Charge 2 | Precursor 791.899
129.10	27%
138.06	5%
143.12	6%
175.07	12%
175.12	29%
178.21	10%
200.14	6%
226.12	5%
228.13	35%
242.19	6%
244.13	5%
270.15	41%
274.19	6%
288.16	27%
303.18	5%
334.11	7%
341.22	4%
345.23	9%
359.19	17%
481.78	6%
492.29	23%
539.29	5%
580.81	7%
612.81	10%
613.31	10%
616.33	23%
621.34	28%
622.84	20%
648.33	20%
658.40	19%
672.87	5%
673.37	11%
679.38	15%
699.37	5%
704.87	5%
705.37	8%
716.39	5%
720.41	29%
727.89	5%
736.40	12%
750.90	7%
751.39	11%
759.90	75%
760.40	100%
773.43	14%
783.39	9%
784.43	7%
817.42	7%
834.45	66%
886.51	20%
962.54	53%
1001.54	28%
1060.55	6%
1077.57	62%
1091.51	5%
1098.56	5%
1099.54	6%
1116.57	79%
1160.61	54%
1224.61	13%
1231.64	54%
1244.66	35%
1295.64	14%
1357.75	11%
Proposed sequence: SSIAM[Oxidation]DKNVEFAVR
How sure: 0.99
Competing matches: -
Mods: oxidation on M5
Theoretical neutral mass: 1581.7821 Da
Bonds covered: 12 of 13
Neutral mass: 1581.783 Da
Fragment ions:
129.10	27% [unknown]
138.06	5% [unknown]
143.12	6% [unknown]
175.07	12% [b2]
175.12	29% [y1]
178.21	10% [unknown]
200.14	6% [unknown]
226.12	5% [unknown]
228.13	35% [unknown]
242.19	6% [unknown]
244.13	5% [unknown]
270.15	41% [b3-18]
274.19	6% [y2]
288.16	27% [b3]
303.18	5% [unknown]
334.11	7% [internal AM[Oxidation]D]
341.22	4% [unknown]
345.23	9% [y3]
359.19	17% [b4]
481.78	6% [y8^2]
492.29	23% [y4]
539.29	5% [y9^2]
580.81	7% [y10-64^2]
612.81	10% [y10^2]
613.31	10% [y10^2 M+1]
616.33	23% [y11-64^2]
621.34	28% [y5]
622.84	20% [unknown]
648.33	20% [y11^2]
658.40	19% [unknown]
672.87	5% [unknown]
673.37	11% [unknown]
679.38	15% [unknown]
699.37	5% [unknown]
704.87	5% [unknown]
705.37	8% [unknown]
716.39	5% [unknown]
720.41	29% [y6]
727.89	5% [unknown]
736.40	12% [unknown]
750.90	7% [unknown]
751.39	11% [unknown]
759.90	75% [p-64^2]
760.40	100% [p-64^2 M+1]
773.43	14% [unknown]
783.39	9% [p-17^2]
784.43	7% [unknown]
817.42	7% [y7-17]
834.45	66% [y7]
886.51	20% [unknown]
962.54	53% [y8]
1001.54	28% [unknown]
1060.55	6% [y9-17]
1077.57	62% [y9]
1091.51	5% [b10]
1098.56	5% [unknown]
1099.54	6% [unknown]
1116.57	79% [unknown]
1160.61	54% [y10-64]
1224.61	13% [y10]
1231.64	54% [y11-64]
1244.66	35% [unknown]
1295.64	14% [y11]
1357.75	11% [unknown]

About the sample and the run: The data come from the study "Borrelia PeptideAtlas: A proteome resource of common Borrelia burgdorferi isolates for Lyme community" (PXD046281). The sample material stems from Borreliella burgdorferi. Experimental condition: run type: fraction series; strain: B31-5A4; extract: total proteome, high pH reversed-phase fractionation; fraction: fraction 2.